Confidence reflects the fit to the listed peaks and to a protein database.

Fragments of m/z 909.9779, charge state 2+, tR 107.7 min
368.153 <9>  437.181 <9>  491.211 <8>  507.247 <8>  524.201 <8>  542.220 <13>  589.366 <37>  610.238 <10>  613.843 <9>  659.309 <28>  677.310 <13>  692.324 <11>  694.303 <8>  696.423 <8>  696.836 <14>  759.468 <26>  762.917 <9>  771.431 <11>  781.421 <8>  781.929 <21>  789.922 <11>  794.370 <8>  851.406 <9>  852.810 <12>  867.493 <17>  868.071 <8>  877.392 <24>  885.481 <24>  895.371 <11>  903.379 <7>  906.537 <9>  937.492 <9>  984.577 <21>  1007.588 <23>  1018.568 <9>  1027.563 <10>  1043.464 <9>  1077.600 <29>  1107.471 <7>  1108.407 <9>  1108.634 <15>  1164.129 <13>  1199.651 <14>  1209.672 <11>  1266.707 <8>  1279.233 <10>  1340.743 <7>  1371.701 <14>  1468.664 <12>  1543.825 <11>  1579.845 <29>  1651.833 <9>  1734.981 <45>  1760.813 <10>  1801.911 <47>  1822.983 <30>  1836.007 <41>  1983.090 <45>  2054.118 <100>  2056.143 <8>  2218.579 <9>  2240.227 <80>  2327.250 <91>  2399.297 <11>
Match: (pyro)-QEPSQGTTTFAVTSILR
ID confidence: fairly confident
Molecular formula: C79H127N21O28
Precursor mass error: +13.9 ppm
Share of listed intensity explained: 14%
Taxon: Homo sapiens
Precursor neutral mass: 1817.941 Da
Residues whose order the peaks leave open: Q1-E2, P3-Q5, A11-V12, T13-R17
Peak assignments:
m/z 589.366: y(5)
m/z 759.468: y(7)
m/z 1007.588: y(9)
m/z 1108.634: y(10)
m/z 789.922: y(15)++
m/z 1209.672: y(11)
m/z 895.371: b(9)-H2O
m/z 610.238: b(6)
m/z 906.537: y(8)
m/z 781.421: y(15)-NH3++
m/z 1266.707: y(12)
Likely co-fragmented peptide: SSGTASSVAFTPLQGLEIVNPQAAEKK (3+), giving b(6) 491.211, b(8) 677.310, y(7) 771.431, y(8) 885.481, y(17) 1836.007, y(18) 1983.090, y(19) 2054.118, y(21) 2240.227, y(22) 2327.250

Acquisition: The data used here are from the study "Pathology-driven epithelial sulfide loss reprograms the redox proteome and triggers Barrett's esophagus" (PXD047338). This sample is of Homo sapiens origin. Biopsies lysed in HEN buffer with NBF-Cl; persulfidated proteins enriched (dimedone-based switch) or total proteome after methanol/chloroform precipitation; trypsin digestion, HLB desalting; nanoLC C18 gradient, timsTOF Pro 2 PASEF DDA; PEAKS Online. Recorded for this sample: material: esophageal biopsy. Protein digestion was performed with trypsin. Tandem mass spectra were obtained on timsTOF Pro 2.